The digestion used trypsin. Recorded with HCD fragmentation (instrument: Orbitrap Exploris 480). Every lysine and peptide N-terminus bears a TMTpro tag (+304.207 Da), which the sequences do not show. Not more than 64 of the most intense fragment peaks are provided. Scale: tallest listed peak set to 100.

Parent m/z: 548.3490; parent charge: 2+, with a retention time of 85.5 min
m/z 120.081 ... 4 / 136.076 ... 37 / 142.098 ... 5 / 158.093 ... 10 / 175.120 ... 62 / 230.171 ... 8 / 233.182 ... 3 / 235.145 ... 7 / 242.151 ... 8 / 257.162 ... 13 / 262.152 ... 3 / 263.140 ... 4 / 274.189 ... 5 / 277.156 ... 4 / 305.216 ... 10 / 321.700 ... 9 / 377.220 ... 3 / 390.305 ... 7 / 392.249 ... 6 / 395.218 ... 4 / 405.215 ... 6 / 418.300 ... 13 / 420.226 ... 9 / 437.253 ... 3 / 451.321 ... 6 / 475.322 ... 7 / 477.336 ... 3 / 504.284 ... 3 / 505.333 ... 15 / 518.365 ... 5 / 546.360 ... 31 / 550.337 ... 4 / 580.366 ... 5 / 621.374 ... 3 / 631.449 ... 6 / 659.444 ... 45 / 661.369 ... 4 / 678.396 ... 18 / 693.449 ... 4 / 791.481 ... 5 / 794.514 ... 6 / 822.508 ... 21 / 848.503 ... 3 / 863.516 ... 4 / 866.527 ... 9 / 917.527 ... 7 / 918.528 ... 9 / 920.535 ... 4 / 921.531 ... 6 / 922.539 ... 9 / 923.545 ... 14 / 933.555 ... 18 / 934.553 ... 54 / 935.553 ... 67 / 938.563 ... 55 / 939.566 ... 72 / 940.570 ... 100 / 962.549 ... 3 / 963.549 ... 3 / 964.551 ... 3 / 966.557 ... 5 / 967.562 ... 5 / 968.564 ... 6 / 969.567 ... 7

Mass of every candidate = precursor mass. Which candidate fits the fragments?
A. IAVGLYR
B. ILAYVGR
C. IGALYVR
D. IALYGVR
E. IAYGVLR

C - IGALYVR.

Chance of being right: 99%
Fragment ions: y1 175.120, b4 659.444, immonium Y 136.076, b3 546.360, b5 822.508, y6 678.396, y2-NH3 257.162, b1 418.300, whole tag 305.216, y1-NH3 158.093, y3-NH3 420.226, internal-GAL 242.151, b2 475.322, a1 390.305, internal-GALY 405.215, a5 794.514, a4 631.449, a3 518.365, y2 274.189, y4 550.337, y6-NH3 661.369, y5 621.374, y3 437.253